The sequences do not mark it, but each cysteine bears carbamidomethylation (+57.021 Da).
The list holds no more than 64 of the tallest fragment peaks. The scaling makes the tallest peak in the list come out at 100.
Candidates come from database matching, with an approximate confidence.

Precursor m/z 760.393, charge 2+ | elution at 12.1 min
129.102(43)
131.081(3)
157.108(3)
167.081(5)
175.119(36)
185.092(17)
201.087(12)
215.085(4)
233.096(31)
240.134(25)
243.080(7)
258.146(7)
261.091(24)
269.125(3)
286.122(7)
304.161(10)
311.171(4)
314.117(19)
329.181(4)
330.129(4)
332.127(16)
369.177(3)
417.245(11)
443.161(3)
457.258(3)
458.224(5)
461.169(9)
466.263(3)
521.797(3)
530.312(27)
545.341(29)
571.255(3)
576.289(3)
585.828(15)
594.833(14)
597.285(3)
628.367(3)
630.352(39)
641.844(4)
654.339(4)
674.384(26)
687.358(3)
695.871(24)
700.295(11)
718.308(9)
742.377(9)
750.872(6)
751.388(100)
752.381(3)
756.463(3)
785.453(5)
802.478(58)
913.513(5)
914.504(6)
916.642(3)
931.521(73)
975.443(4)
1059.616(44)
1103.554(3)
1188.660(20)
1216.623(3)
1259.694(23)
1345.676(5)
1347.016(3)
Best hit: EMAEKEKEKIER
How sure: 99%
PTMs: none
Formula: C63H110N18O23S
Matched intensity: 84%
Protein match: Moesin (MSN, P26038)
Species: Homo sapiens
Precursor neutral mass: 1518.771 Da
Order not fixed by the main ion series: none
What each peak is: y1-18 at 157.11, y1 at 175.12, int AE at 201.09, a2 at 233.10, int EK-18 at 240.13, b2-18 at 243.08, int EK at 258.15, b2 at 261.09, y2 at 304.16, int AEK-18 at 311.17, b3-18 at 314.12, int AEK at 329.18, b3 at 332.13, y3 at 417.25, b4-18 at 443.16, y7-18^2 at 457.26, int AEKE at 458.22, b4 at 461.17, y7^2 at 466.26, y8-17^2 at 521.80, y8^2 at 530.31, y4 at 545.34, b5-18 at 571.26, y9-18^2 at 585.83, y9^2 at 594.83, y10^2 at 630.35, y5 at 674.38, y11-17^2 at 687.36, y11^2 at 695.87, b6-18 at 700.30, b6 at 718.31, parent-18^2 at 751.39, y6-17 at 785.45, y6 at 802.48, y7-18 at 913.51, y7 at 931.52, b8 at 975.44, y8 at 1059.62, y9 at 1188.66, b10 at 1216.62, y10 at 1259.69, b11 at 1345.68

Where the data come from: The sample was obtained from Homo sapiens. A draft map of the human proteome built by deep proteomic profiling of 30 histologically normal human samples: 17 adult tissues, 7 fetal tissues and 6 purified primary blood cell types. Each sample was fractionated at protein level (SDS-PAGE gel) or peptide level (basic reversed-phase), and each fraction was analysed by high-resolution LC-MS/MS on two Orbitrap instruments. Conditions of this sample: clinical group: histologically normal; time: fetal; material: ovary; extract: basic reversed-phase peptide fractionation; method: basic reversed-phase fractionation, LTQ Orbitrap Elite; fraction: 02. The peptides result from digestion with trypsin. Spectra were acquired by HCD fragmentation.